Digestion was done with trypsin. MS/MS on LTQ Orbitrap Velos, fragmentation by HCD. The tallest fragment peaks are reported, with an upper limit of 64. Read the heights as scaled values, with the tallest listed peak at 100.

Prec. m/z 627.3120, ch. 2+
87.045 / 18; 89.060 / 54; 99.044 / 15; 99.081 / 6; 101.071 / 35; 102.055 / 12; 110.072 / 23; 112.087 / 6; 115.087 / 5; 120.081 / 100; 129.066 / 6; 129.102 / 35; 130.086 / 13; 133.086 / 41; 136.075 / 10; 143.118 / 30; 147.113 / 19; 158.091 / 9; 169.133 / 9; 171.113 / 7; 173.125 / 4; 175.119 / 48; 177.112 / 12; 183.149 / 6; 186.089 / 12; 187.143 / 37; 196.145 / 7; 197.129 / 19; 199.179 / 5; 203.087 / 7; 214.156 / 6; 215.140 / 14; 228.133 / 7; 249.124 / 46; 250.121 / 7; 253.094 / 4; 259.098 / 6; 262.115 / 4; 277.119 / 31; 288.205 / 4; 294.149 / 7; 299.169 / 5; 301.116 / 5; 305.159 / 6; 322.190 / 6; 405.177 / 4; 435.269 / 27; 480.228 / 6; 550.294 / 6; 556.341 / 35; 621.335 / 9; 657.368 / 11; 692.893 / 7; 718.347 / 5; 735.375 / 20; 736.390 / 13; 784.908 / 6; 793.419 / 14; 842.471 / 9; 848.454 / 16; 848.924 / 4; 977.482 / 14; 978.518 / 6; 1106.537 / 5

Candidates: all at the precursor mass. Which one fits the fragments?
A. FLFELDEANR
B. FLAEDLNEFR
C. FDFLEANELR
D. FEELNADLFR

Pick D, FEELNADLFR. Matches (b and y ions) = 2 for A, 3 for B, 3 for C and 9 for D.

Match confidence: 99%
Assignments:
ion	m/z
imm(F)	120.08
y1+	175.12
a2+	249.12
b2+	277.12
y3+	435.27
y6+	735.38
y7+	848.45
imm(E)	102.06
y5+	621.34
y1-NH3+	158.09
y2+	322.19
y2-NH3+	305.16
y4+	550.29
imm(R-NH3)	112.09
y6-NH3+	718.35
int. LNA	299.17
y9+	1106.54